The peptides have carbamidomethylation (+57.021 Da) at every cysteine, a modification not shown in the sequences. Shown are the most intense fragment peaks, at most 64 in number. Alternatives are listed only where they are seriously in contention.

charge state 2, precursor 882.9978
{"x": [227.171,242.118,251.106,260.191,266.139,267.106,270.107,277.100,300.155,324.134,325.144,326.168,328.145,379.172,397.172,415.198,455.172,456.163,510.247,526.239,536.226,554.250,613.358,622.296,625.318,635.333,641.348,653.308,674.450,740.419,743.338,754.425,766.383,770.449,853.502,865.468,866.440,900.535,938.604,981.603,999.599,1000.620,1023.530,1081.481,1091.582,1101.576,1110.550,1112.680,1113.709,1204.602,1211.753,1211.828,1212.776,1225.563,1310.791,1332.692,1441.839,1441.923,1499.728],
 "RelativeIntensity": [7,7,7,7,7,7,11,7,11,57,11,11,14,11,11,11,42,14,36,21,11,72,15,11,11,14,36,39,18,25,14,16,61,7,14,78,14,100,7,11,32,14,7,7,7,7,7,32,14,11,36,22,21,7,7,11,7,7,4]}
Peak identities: 674.450 y6, 900.535 y8, 999.599 y9, 1112.680 y10, 1211.753 y11, 324.134 b3, 455.172 b4, 554.250 b5, 653.308 b6, 766.383 b7, 865.468 b8, 981.603 y9-18, 536.226 b5-18, 625.318 a6, 326.168 int(VPE), 641.348 int(PETSIL)
Potential peptides:
1) GHEMVVLVPETSILIK (0.90)
Calculated mass: 1763.9855 Da; Explained intensity: 57%; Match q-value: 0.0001; Order not shown by the fragments: G1-E3, P9-E10, T11-K16

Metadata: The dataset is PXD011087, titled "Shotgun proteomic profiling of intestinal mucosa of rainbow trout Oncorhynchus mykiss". Source species: Oncorhynchus mykiss. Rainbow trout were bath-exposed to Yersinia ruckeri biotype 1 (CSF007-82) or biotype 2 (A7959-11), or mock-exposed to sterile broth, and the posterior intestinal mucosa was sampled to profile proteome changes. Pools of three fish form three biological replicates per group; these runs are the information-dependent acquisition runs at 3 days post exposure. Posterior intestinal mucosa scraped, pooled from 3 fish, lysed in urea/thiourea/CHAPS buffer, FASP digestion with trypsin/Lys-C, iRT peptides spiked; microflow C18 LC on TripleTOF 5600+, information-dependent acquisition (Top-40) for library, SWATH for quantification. Experimental condition: material: posterior intestinal mucosa; treatment: mock exposure (sterile tryptic soya broth); time: 3 days post exposure; extract: FASP tryptic digest. Digestion: trypsin. Recorded on TripleTOF 5600.